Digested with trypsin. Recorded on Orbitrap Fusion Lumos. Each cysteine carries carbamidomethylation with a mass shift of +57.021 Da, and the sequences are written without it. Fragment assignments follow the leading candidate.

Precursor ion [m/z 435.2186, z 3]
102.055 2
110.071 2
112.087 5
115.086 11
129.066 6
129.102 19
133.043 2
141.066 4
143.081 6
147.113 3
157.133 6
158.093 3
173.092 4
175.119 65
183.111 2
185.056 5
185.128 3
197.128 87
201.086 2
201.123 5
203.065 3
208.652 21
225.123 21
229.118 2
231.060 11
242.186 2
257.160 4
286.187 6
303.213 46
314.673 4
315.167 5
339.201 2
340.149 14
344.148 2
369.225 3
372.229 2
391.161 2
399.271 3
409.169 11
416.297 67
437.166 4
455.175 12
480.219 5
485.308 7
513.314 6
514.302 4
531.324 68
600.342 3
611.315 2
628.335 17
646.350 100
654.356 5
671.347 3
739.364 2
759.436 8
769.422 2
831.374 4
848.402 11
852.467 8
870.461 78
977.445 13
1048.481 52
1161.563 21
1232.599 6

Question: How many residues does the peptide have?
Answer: The peptide has 11 residues.

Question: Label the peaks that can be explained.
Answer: 175.119 = y1 +R, 848.402 = y6, 977.445 = y7 +E, 1048.481 = y8 +A, 1161.563 = y9 +I, 1232.599 = y10 +A, 143.081 = b2 +AA, 158.093 = y1-NH3, 671.347 = y5-NH3, 831.374 = y6-NH3, 480.219 = y7-H2O++, 115.086 = a2, 102.055 = E immonium, 112.087 = R-NH3 immonium, 133.043 = C(cam) immonium

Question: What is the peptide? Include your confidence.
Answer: AAIAECEEVRR (confident)

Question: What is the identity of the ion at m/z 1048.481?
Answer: The m/z 1048.481 peak is y8, meaning the last 8 residues (AECEEVRR), charge 1+.

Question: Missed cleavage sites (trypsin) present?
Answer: The chain stayed uncut after R10, which makes 1.

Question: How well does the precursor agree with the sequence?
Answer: Expected m/z 435.2190; deviation -0.8 ppm.

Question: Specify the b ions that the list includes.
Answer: b2.